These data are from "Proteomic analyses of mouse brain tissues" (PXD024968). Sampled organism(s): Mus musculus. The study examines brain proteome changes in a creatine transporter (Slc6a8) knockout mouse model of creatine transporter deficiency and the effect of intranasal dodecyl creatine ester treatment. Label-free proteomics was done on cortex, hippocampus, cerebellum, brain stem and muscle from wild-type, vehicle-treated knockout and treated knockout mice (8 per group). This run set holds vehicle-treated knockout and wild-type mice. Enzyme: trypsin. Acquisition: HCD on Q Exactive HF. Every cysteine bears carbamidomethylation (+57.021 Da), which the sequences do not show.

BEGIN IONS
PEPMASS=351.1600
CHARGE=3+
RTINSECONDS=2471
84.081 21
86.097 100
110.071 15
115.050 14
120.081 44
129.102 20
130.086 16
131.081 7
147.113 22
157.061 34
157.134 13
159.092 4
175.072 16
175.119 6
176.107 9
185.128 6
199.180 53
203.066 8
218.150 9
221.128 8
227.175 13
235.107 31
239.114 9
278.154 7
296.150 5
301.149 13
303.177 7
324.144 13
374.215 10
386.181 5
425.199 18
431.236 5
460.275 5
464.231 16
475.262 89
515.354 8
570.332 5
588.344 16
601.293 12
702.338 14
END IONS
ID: SDFTHWMK - 0.99
Mods: none; Error: -1.1 ppm; Backbone bonds with an ion: 6 of 7; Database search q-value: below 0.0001; Protein: Nebulin (Neb, A0A571BF58); Residues: 1677-1684; Precursor neutral mass: 1050.458 Da
Identified fragments:
immonium F 120.081
y_1 147.113
immonium K-NH3 84.081
y_1-H2O 129.102
y_1-NH3 130.086
a_2 175.072
y_3 464.231
immonium H 110.071
y_5 702.338
y_4++ 301.149
y_4 601.293
b_2 203.066
y_2 278.154
int(FTH) 386.181
immonium W 159.092